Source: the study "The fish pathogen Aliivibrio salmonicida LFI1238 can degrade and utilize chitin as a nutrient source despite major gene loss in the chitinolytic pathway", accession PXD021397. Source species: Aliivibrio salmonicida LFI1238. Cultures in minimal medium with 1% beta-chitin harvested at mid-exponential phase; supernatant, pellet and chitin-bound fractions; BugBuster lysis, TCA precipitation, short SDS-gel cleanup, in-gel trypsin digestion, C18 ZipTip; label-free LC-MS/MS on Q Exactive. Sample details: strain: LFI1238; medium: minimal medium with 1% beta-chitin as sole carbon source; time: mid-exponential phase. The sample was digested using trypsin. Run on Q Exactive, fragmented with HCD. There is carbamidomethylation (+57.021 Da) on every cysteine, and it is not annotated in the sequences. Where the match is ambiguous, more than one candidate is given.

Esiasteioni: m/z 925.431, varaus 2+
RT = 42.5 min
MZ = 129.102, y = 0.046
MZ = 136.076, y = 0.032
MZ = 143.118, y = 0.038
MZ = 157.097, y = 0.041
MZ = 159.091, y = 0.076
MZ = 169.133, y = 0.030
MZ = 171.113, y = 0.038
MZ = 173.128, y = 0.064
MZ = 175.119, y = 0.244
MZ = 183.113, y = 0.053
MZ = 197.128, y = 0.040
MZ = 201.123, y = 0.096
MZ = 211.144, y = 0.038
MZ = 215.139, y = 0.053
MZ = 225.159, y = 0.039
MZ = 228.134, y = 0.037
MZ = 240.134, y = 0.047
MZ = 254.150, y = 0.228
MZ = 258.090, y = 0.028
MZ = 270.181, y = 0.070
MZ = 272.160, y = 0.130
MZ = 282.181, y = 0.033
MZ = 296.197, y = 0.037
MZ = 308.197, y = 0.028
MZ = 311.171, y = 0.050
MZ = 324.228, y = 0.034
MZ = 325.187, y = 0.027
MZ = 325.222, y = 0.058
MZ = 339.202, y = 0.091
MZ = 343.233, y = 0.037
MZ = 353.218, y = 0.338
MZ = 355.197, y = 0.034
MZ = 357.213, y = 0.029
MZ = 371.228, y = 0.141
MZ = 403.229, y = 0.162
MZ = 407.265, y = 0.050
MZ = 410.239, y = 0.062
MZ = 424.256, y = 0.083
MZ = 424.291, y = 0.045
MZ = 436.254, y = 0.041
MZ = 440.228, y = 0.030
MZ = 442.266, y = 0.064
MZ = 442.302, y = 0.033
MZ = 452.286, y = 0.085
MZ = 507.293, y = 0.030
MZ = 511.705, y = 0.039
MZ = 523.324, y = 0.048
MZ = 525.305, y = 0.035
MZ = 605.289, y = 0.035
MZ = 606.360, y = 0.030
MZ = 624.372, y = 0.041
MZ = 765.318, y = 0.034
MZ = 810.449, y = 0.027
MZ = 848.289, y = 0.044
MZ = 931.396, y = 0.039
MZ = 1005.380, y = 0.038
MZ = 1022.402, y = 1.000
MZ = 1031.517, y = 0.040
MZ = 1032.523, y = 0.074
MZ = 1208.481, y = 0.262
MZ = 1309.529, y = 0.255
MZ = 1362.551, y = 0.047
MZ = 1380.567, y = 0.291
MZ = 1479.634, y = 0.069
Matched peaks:
175.119	y1
403.229	y3
605.289	y5
765.318	y6
1022.402	y8
511.705	y8++
1208.481	y9
1309.529	y10
1380.567	y11
1479.634	y12
157.097	b2
270.181	b3
371.228	b4
1005.380	y8-NH3
1362.551	y11-H2O
353.218	b4-H2O
452.286	b5-H2O
523.324	b6-H2O
624.372	b7-H2O
810.449	b8-H2O
129.102	a2
343.233	a4
143.118	internal-GL-CO
171.113	internal-GL
173.128	internal-TV-CO
183.113	internal-TV-H2O
197.128	internal-LT-H2O
201.123	internal-TV
215.139	internal-LT
254.150	internal-GLT-H2O
258.090	internal-PC
272.160	internal-GLT
159.091	imm. W
Ranking: {"VGLTVATWPCCSDLDR": 0.99}
PTMs: only the fixed ones | Formula: C78H124N22O26S2 | Intensity explained: 76% | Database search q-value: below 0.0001 | Protein: Iron ion ABC transporter, periplasmic component (VSAL_p320_27, B6ET68) | Location: 129-144 | Observed mass: 1848.847 Da | Order not fixed by the main ion series: V1-G2, P9-C10, S12-D13, L14-D15